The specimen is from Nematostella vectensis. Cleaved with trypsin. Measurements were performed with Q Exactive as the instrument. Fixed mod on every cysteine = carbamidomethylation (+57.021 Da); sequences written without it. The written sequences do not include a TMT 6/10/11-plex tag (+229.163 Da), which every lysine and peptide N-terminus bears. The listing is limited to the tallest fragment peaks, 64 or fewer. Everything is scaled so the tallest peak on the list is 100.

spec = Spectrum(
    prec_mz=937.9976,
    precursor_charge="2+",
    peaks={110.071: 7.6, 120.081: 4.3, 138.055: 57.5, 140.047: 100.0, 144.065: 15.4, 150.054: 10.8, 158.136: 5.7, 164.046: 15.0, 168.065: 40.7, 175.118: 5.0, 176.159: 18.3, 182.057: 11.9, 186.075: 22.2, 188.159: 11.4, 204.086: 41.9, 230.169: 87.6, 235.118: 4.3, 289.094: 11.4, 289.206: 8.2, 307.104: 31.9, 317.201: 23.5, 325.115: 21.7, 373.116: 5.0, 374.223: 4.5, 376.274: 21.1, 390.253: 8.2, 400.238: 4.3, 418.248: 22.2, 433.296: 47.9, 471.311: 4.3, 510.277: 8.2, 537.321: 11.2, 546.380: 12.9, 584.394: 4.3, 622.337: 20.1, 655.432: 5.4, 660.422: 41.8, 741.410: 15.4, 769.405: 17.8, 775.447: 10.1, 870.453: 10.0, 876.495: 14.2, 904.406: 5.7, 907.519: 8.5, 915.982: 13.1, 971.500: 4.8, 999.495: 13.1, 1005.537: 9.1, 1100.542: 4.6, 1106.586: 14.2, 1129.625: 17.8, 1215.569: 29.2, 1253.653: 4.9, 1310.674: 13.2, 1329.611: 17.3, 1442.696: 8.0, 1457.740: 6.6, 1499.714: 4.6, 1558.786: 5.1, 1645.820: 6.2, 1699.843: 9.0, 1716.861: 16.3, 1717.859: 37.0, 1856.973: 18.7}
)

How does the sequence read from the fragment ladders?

The neutral mass of the precursor (m/z 937.9976, 2+) is 1873.981 Da.

Take water plus a proton (19.018) as the start and read the y series from the C-terminus:
y1 376.274: +357.256 = K(+229.16)
y2 433.296: +57.022 = G
y3 546.380: +113.084 = L/I
y4 660.422: +114.042 = N
y5 775.447: +115.025 = D
y6 876.495: +101.048 = T
y7 1005.537: +129.042 = E
y8 1106.586: +101.049 = T
y9 1253.653: +147.067 = F
y10 1310.674: +57.021 = G
y11 1457.740: +147.066 = F
y12 1558.786: +101.046 = T
Beyond the last y ion, up to the whole peptide (MH+): 316.20 = S with the terminal +229.16

The b ions, taken from the N-terminus, build up from a proton (1.007):
b1 317.201: +316.194 = S with the terminal +229.16
b2 418.248: +101.047 = T
b4 622.337: +204.089 = a gap (could be F + G, in either order)
b5 769.405: +147.068 = F
b6 870.453: +101.048 = T
b7 999.495: +129.042 = E
b8 1100.542: +101.047 = T
b9 1215.569: +115.027 = D
b10 1329.611: +114.042 = N
b11 1442.696: +113.085 = L/I
b12 1499.714: +57.018 = G
From: last b ion; to: whole peptide (MH+ - H2O); difference: 357.26 = K(+229.16)

Record: peptide STFGFTETDNIGK, matched; mass 1873.983 Da, calculated. These steps cannot tell L from I.

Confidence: almost certain, 99%
Identified fragments:
m/z 120.081: immonium F
m/z 230.169: cleaved tag
m/z 289.206: a1+
m/z 317.201: b1+
m/z 376.274: y1+
m/z 390.253: a2+
m/z 400.238: b2-H2O+
m/z 418.248: b2+
m/z 433.296: y2+
m/z 537.321: a3+
m/z 546.380: y3+
m/z 622.337: b4+
m/z 660.422: y4+
m/z 741.410: a5+
m/z 769.405: b5+
m/z 775.447: y5+
m/z 870.453: b6+
m/z 876.495: y6+
m/z 971.500: a7+
m/z 999.495: b7+
m/z 1005.537: y7+
m/z 1100.542: b8+
m/z 1106.586: y8+
m/z 1215.569: b9+
m/z 1253.653: y9+
m/z 1310.674: y10+
m/z 1329.611: b10+
m/z 1442.696: b11+
m/z 1457.740: y11+
m/z 1499.714: b12+
m/z 1558.786: y12+